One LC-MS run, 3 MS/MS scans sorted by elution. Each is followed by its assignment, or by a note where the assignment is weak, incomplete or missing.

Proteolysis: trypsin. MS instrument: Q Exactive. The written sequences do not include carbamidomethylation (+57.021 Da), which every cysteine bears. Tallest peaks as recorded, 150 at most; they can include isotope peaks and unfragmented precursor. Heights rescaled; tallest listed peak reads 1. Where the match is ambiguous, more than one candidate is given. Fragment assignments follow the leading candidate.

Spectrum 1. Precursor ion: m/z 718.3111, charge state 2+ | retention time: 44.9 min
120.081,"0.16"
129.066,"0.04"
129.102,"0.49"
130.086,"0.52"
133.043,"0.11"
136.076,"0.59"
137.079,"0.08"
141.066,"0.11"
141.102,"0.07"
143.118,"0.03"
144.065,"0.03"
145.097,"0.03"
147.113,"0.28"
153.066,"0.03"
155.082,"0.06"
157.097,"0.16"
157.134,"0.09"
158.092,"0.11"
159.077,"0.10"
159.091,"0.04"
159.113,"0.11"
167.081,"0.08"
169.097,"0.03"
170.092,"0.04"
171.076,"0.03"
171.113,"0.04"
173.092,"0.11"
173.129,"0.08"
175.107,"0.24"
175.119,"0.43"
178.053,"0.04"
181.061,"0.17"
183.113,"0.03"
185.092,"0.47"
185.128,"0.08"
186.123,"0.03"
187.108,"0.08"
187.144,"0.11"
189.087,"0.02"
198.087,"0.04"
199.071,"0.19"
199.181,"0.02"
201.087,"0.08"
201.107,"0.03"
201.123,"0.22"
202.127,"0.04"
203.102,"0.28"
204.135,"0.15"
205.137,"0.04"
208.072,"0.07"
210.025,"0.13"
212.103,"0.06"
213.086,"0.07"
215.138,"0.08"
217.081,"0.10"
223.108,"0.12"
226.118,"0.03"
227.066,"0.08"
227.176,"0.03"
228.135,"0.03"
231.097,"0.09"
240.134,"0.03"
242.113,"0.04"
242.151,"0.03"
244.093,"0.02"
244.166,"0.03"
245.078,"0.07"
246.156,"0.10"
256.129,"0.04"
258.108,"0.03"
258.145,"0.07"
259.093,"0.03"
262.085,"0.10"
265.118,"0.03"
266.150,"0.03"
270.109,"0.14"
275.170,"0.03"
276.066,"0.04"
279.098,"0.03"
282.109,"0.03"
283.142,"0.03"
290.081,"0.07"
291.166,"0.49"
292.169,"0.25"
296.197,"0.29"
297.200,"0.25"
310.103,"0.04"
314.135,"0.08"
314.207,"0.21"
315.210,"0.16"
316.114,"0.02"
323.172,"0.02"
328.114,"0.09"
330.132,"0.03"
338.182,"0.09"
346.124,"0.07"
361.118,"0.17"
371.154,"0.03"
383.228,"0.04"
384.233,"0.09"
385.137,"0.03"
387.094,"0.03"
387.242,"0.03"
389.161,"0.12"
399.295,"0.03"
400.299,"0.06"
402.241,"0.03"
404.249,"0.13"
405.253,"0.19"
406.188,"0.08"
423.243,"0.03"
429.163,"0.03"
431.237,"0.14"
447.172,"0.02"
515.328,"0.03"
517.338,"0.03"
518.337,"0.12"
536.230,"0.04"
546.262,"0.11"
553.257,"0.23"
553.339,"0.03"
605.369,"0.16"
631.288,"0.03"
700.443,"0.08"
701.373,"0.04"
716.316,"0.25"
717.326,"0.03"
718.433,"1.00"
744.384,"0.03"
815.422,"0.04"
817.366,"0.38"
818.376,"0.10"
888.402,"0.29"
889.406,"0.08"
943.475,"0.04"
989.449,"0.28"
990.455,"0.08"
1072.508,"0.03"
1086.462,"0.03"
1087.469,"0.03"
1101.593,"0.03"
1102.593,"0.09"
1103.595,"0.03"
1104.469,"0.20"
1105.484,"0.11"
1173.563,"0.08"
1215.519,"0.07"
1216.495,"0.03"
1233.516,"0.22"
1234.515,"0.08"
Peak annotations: 136.076 immonium Y, 185.092 b2-H2O+, 175.119 y1+, 817.366 y6+, 888.402 y7+, 989.449 y8+, 203.102 b2+, 716.316 y5+, 175.107 a2+, 553.257 y4+, 1233.516 y10+, 1104.469 y9+, 120.081 immonium F, 389.161 y3-NH3+, 133.043 immonium C(cam), 158.092 y1-NH3+, 818.376 y6+ isotope, 246.156 y2+, 328.114 int(TED-H2O), 990.455 y8+ isotope, 889.406 y7+ isotope, 1234.515 y10+ isotope, 406.188 y3+, 314.135 b3-H2O+, 137.079 immonium Y isotope, 346.124 int(TED), 536.230 y4-NH3+, 1086.462 y9-H2O+, 429.163 b4-H2O+, 1216.495 y10-NH3+, 717.326 y5+ isotope, 1087.469 y9-H2O+ isotope, 447.172 b4+
Plausible peptides:
- TTEDTATYFCAR (confidence 0.99)
PTMs: only the fixed ones; Bonds covered: 10 of 11; Peptide ends: one end was not made by the enzyme

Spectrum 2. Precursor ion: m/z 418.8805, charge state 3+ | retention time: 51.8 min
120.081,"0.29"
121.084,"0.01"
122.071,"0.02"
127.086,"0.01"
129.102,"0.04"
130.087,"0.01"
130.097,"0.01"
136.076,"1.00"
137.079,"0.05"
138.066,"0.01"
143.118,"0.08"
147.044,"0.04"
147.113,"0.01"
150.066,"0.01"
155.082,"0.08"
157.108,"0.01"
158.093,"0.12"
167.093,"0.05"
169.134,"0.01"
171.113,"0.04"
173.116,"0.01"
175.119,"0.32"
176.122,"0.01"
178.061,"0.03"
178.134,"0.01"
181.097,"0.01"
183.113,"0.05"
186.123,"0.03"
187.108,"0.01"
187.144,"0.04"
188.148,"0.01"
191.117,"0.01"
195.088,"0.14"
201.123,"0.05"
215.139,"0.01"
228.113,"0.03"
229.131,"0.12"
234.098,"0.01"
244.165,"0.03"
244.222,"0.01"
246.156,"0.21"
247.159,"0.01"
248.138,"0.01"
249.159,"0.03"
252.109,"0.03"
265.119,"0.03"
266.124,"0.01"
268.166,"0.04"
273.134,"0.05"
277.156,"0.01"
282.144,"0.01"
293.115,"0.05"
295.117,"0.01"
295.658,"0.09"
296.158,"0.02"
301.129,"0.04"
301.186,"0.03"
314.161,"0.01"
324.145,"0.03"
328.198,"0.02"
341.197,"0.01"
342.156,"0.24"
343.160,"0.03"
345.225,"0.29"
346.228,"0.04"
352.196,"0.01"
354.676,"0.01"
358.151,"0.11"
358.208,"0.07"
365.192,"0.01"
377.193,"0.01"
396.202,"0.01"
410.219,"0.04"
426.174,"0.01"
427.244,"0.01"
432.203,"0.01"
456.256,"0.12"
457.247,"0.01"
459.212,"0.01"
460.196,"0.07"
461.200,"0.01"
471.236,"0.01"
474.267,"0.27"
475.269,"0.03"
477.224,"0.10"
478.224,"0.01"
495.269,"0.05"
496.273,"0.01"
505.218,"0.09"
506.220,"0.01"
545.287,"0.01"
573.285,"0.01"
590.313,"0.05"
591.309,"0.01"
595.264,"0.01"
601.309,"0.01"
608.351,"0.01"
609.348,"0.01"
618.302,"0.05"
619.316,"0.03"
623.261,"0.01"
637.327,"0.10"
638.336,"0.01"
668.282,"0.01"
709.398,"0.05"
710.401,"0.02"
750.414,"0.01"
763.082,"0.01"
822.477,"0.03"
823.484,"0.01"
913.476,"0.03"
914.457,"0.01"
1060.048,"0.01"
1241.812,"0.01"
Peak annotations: 136.076 immonium Y, 175.119 y1+, 120.081 immonium F, 345.225 y3+, 474.267 y4+, 342.156 b3+, 246.156 y2+, 195.088 int(GH), 456.256 y4-H2O+, 158.093 y1-NH3+, 229.131 y2-NH3+, 358.151 int(GHY), 477.224 a4+, 637.327 y5+, 505.218 b4+, 143.118 int(VA-CO), 137.079 immonium Y isotope, 167.093 int(GH-CO), 293.115 int(YE), 273.134 int(HY-CO), 590.313 a5+, 618.302 b5+, 301.129 int(HY), 346.228 y3+ isotope, 171.113 int(VA), 324.145 b3-H2O+, 913.476 y7+, 249.159 int(YL-CO), 619.316 y5-H2O+, 343.160 b3+ isotope, 475.269 y4+ isotope, 265.119 int(YE-CO), 328.198 y3-NH3+, 750.414 y6+, 314.161 a3+, 277.156 int(YL), 457.247 y7++, 506.220 b4+ isotope, 471.236 int(GHYL), 157.108 y1-H2O+, 638.336 y5+ isotope, 478.224 a4+ isotope, 173.116 y3++, 121.084 immonium F isotope, 266.124 int(YE-CO) isotope, 247.159 y2+ isotope, 176.122 y1+ isotope
Plausible peptides:
- FGHYLYEVAR (confidence 0.99)
PTMs: none; Bonds covered: 7 of 9; Peptide ends: one end was not made by the enzyme

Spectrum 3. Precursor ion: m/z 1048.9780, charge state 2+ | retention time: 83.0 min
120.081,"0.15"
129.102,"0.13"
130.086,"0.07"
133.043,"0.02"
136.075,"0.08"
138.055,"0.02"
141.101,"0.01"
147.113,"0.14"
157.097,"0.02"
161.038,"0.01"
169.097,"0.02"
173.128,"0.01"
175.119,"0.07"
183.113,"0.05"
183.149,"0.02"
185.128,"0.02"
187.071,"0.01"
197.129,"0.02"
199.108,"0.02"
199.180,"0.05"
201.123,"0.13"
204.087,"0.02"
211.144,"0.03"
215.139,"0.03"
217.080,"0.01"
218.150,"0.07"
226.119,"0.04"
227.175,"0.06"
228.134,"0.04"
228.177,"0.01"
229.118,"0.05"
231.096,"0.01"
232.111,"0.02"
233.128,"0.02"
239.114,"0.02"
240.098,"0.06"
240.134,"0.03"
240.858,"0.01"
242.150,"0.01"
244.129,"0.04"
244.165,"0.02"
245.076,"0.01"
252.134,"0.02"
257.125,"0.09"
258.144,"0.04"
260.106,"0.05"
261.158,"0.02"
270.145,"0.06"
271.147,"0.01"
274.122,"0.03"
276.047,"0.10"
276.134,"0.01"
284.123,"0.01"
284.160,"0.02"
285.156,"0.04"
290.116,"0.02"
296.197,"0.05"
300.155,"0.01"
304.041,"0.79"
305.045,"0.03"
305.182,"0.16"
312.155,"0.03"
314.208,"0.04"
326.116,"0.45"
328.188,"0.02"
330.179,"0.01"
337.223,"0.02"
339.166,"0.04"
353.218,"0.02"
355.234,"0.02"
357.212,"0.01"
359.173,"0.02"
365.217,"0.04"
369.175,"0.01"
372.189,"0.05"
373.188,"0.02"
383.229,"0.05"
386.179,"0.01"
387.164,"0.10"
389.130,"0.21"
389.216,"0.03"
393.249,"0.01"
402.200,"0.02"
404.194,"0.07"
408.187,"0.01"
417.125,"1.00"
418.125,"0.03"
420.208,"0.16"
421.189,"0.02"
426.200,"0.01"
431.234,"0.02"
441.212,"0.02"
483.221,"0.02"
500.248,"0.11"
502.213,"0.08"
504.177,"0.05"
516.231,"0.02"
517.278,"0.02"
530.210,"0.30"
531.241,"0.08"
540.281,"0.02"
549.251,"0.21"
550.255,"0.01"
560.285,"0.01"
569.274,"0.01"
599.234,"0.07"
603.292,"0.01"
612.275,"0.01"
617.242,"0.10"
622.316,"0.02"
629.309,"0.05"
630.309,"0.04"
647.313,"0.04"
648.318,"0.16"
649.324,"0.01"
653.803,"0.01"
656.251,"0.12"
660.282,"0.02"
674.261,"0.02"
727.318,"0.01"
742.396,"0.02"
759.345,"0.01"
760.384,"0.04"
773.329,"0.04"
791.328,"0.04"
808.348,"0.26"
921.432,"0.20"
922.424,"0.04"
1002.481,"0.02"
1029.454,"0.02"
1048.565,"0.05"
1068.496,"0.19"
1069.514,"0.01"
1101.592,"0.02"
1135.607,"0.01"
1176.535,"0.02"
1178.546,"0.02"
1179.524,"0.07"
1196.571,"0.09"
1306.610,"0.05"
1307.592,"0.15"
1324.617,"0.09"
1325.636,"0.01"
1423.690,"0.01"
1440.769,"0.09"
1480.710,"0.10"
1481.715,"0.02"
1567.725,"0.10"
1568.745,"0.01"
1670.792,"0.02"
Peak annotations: none
Plausible peptides: no confident match